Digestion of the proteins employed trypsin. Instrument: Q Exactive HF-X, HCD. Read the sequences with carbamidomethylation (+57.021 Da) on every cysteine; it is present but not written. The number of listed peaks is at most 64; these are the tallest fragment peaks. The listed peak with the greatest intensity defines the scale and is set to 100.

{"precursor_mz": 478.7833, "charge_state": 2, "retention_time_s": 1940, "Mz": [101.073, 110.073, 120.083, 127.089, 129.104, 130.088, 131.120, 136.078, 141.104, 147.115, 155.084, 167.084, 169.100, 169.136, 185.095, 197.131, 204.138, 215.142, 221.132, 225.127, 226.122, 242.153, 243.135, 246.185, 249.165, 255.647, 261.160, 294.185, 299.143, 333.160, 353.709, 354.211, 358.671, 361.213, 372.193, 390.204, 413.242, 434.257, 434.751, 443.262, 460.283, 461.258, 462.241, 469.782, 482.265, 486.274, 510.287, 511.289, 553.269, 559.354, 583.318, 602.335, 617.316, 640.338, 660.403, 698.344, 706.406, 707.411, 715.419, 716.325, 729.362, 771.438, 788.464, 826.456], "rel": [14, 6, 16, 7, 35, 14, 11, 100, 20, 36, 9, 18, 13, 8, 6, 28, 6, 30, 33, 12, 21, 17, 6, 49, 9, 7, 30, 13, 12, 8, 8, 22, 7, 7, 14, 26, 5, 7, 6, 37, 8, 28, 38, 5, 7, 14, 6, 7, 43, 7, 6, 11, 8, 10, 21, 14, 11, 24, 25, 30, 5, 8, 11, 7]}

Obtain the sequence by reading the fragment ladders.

The precursor ion at m/z 478.7833 carries charge 2+, so its neutral mass is 955.552 Da.

y series, read from the C-terminus, beginning at water plus a proton (19.018):
y1 147.115: +128.097 = K
y2 246.185: +99.070 = V
y3 361.213: +115.028 = D
y4 460.283: +99.070 = V
y5 559.354: +99.071 = V
y6 660.403: +101.049 = T
y7 788.464: +128.061 = Q
Last y ion to whole peptide (MH+): 168.10 = maybe A + P; order not shown

The steps fix {168.10}QTVVDVK, where a mass stands for residues that they leave open.

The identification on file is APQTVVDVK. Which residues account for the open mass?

- AP: calculated 168.090, observed 168.10
Total: 955.534 Da calculated, 955.552 Da from the precursor.

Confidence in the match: 99%
Peaks accounted for: 246.185 -> y_2, 443.262 -> y_8²⁺, 147.115 -> y_1, 129.104 -> y_1-H2O, 660.403 -> y_6, 141.104 -> a_2, 101.073 -> immonium Q, 130.088 -> y_1-NH3, 169.100 -> b_2, 788.464 -> y_7, 640.338 -> PQTVVD internal, 460.283 -> y_4, 771.438 -> y_7-NH3, 434.257 -> y_8-H2O²⁺, 559.354 -> y_5, 361.213 -> y_3, 434.751 -> y_8-NH3²⁺